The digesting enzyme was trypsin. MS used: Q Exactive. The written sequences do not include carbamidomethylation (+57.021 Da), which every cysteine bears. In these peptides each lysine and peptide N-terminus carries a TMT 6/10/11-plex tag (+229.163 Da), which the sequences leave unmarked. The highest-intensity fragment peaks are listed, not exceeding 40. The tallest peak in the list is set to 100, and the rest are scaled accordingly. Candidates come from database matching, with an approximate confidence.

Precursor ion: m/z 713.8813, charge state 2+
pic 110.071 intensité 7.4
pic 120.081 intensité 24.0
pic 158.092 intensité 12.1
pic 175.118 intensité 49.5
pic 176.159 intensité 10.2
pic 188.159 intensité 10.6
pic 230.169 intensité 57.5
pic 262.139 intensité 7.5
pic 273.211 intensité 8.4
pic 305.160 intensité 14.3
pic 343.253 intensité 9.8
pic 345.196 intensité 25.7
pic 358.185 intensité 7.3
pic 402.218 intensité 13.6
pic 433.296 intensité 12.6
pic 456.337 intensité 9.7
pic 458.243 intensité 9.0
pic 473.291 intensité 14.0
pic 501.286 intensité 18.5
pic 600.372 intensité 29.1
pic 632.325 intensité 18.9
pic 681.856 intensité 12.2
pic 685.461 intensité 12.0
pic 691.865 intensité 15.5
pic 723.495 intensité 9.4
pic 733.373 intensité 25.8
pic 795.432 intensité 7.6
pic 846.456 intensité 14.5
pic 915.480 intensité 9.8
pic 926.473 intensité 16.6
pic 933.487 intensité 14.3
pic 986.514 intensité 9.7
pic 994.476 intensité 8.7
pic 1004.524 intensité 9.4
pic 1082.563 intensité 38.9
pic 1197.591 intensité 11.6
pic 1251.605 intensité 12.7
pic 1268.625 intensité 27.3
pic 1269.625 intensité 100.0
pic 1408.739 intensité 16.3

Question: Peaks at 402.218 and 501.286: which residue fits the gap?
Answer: The difference is 99.068, which corresponds to valine (V), residue mass 99.068.

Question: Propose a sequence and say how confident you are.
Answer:
* DGVMTLSATFR - 0.99

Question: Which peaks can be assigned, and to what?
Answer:
| m/z | ion |
|---|---|
| 120.08 | F immonium |
| 158.09 | y1-NH3 |
| 175.12 | y1 |
| 230.17 | tag ion |
| 305.16 | y2-NH3 |
| 345.20 | b1 |
| 402.22 | b2 |
| 473.29 | a3 |
| 501.29 | b3 |
| 632.33 | b4 |
| 733.37 | b5 |
| 795.43 | y7 |
| 846.46 | b6 |
| 915.48 | b7-H2O |
| 926.47 | y8 |
| 933.49 | b7 |
| 986.51 | b8-H2O |
| 1004.52 | b8 |
| 1082.56 | y10 |

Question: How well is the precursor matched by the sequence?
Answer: Error in ppm: -0.6 (calculated m/z 713.8817).

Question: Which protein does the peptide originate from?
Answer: 5'-AMP-activated protein kinase subunit beta-1 (NEMVEDRAFT_v1g192874, A7SRX9), residues 247 to 257.

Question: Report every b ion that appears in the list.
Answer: b1, b2, b3, b4, b5, b6, b7 and b8.

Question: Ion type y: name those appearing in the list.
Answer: y1, y7, y8 and y10.